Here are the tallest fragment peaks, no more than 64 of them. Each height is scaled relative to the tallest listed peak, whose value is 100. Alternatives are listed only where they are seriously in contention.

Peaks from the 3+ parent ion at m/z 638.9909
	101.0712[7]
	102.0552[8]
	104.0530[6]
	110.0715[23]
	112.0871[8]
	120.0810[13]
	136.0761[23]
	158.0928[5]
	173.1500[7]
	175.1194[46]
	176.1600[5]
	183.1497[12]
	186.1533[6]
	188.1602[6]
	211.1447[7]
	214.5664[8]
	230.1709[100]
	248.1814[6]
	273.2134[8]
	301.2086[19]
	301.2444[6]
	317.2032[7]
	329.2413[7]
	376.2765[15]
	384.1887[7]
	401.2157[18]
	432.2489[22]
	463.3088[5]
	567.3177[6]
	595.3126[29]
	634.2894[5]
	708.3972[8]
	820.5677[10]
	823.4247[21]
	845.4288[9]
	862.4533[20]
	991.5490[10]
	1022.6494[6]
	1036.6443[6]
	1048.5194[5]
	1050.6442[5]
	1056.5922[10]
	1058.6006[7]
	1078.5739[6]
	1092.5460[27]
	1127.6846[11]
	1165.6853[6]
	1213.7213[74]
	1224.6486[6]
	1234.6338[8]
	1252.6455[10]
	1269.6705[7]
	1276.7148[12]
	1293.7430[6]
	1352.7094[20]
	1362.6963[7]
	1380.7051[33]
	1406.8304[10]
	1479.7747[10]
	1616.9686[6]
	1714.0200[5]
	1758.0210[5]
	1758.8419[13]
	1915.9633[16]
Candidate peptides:
#1 [TMT6plex]-AMYIDTEGTFRPER (prob. 0.99)
Molecular formula: C81[13C]4H132N21[15N]O26S
Theoretical neutral mass: 1913.9508 Da
Intensity explained: 46%
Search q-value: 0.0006
Source protein: DNA repair protein RAD51 homolog 1 (RAD51, Q06609)
Protein positions: 157-170
Measured neutral mass: 1913.951 Da
Stretches of unproven order: T6-E7, G8-R11, P12-E13
Identified fragments: intact tag = 230.1709; y1 = 175.1194; b3 = 595.3126; y9 = 1092.5460; Imm-Y = 136.0761; b2 = 432.2489; b5 = 823.4247; y7 = 862.4533; b1 = 301.2086; y3 = 401.2157; Imm-F = 120.0810; y7-NH3 = 845.4288; Imm-E = 102.0552; a1 = 273.2134; Imm-R-NH3 = 112.0871; b4 = 708.3972; y3-NH3 = 384.1887; a3 = 567.3177; Imm-M = 104.0530; y1-NH3 = 158.0928

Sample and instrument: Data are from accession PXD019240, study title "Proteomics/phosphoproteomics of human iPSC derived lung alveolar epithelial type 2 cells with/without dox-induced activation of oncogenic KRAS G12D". Material from Homo sapiens was analysed. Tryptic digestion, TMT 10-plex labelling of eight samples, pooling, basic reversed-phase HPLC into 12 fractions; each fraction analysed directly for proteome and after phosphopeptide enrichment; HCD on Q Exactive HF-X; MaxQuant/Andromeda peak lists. Recorded for this sample: strain: iPSC line with NKX2-1 GFP and SFTPC tdTomato reporters; material: iPSC-derived alveolar epithelial type 2 cells; genotype: doxycycline-inducible KRAS G12D in AAVS1; extract: whole proteome; tmt mix: doxycycline vs vehicle. Digestion protease: trypsin. Which instrument? Q Exactive HF-X. Fragment m/z values are singly charged equivalents where a charge could be assigned, and as recorded otherwise.